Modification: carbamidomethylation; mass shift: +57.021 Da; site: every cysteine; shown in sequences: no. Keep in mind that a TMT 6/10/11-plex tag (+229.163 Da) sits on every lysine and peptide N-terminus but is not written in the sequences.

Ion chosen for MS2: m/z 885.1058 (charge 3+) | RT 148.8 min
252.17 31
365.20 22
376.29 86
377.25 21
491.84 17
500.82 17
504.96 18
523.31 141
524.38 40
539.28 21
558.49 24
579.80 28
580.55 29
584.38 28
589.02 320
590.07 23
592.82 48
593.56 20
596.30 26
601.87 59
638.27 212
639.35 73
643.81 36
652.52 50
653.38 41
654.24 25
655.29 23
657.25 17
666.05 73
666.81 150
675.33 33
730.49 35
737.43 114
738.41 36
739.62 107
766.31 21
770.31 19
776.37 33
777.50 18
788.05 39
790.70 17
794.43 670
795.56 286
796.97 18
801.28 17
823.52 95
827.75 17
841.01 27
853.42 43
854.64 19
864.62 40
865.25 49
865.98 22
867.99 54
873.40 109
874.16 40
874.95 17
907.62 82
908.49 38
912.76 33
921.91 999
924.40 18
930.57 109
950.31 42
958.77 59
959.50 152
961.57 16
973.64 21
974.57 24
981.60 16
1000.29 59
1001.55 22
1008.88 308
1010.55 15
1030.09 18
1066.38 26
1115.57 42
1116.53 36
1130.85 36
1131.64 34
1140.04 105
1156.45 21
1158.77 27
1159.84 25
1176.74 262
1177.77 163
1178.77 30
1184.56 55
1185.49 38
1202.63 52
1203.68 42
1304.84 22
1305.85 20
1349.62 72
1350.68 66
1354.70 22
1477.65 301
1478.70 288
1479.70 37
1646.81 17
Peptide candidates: {"FCDNSFDSFQPATIGVDFK": "high, 99%"}
Calculated monoisotopic mass: 2652.2936 Da | Mass error: +0.7 ppm | Intensity explained: 69% | Backbone bonds with an ion: 15 of 18 | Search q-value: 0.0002 | Observed mass: 2652.296 Da
Explained peaks: 376.29: y1, 523.31: y2, 638.27: y3, 737.43: y4, 794.43: y5, 907.62: y6, 1176.74: y9, 589.02: y9++, 1304.84: y10, 1001.55: y16++, 766.31: b4, 853.42: b5, 1115.57: b7, 1202.63: b8, 1349.62: b9, 675.33: b9++, 1477.65: b10, 739.62: b10++, 788.05: b11++, 823.52: b12++, 930.57: b14++, 1008.88: b16++, 1184.56: b8-H2O, 921.91: b14-H2O++, 524.38: y2 13C, 639.35: y3 13C, 795.56: y5 13C, 908.49: y6 13C, 1116.53: b7 13C, 1177.77: y9 13C, 1203.68: b8 13C, 1305.85: y10 13C, 1350.68: b9 13C, 1478.70: b10 13C

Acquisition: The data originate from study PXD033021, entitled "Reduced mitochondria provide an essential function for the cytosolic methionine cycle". Sample: Paratrimastix pyriformis. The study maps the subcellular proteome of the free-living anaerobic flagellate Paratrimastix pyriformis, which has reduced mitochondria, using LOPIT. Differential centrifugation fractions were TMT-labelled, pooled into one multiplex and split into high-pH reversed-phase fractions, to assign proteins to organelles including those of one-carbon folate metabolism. Recorded for this sample: material: cells; tmt channels: differential centrifugation subcellular fractions (LOPIT). Peptides were generated by digestion with trypsin. Which instrument and fragmentation? Orbitrap Fusion and CID. Low-resolution MS/MS; allow 0.5 m/z on fragment masses.